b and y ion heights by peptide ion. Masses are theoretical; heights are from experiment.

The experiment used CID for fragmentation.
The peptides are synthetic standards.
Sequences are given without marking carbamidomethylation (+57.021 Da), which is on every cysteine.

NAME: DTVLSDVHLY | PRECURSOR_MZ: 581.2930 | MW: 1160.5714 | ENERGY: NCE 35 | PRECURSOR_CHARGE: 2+
|Peak m/z|height|assignment|
|:---|:---|:---|
|733.352|100|y6|
|846.436|92|y7|
|434.214|73|b8(2+)|
|531.293|52|y4|
|490.756|48|b9(2+)|
|316.150|37|b3|
|429.234|37|b4|
|516.266|27|b5|
|867.421|27|b8|
|473.256|26|y8(2+)|
|646.320|26|y5|
|432.224|24|y3|
|945.504|24|y8|
|295.165|19|y2|
|980.505|16|b9|
|523.779|13|y9(2+)|
|730.362|13|b7|
|182.081|11|y1|
|217.082|10|b2|
|631.293|6|b6|

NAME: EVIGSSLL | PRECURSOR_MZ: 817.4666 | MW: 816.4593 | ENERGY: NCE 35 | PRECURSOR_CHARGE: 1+
|Peak m/z|height|assignment|
|:---|:---|:---|
|686.372|100|b7|
|589.356|76|y6|
|573.288|27|b6|
|476.271|22|y5|
|486.256|12|b5|
|342.202|4|b3|
|399.224|3|b4|
|419.250|2|y4|
|332.218|1|y3|

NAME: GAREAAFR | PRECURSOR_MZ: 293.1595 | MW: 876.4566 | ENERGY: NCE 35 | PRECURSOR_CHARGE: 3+
|Peak m/z|height|assignment|
|:---|:---|:---|
|322.187|100|y2|
|393.224|68|y3|
|243.127|65|b5(2+)|
|278.646|63|b6(2+)|
|375.206|55|y6(2+)|
|197.116|28|y3(2+)|
|485.247|14|b5|
|129.066|13|b2|
|414.210|12|b4|
|232.634|9|y4(2+)|
|161.597|7|y2(2+)|
|175.119|6|y1|
|207.608|6|b4(2+)|
|285.167|6|b3|
|143.087|4|b3(2+)|
|410.725|3|y7(2+)|
|464.262|3|y4|
|352.180|2|b7(2+)|

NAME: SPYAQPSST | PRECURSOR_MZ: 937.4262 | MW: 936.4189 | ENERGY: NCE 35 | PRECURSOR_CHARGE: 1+
|Peak m/z|height|assignment|
|:---|:---|:---|
|547.251|100|b5|
|391.182|52|y4|
|419.193|28|b4|
|818.368|26|b8|
|519.241|19|y5|
|731.336|17|b7|
|753.341|13|y7|
|348.155|12|b3|
|644.304|10|b6|
|590.278|5|y6|
|294.130|2|y3|

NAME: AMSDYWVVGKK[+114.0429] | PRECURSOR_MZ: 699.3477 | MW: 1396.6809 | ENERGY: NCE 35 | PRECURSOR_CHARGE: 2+
|Peak m/z|height|assignment|
|:---|:---|:---|
|446.272|100|y3|
|545.341|60|y4|
|644.409|57|y5|
|830.488|44|y6|
|952.423|36|b8|
|853.355|33|b7|
|261.156|24|y1|
|598.309|17|y9(2+)|
|754.286|14|b6|
|568.207|13|b5|
|663.829|11|y10(2+)|
|993.552|10|y7|
|389.251|9|y2|
|1009.445|8|b9|
|1137.540|8|b10|
|1195.611|7|y9|
|569.273|5|b10(2+)|
|1108.579|5|y8|
|405.144|2|b4|
|497.279|2|y7(2+)|
|554.793|2|y8(2+)|
|290.117|1|b3|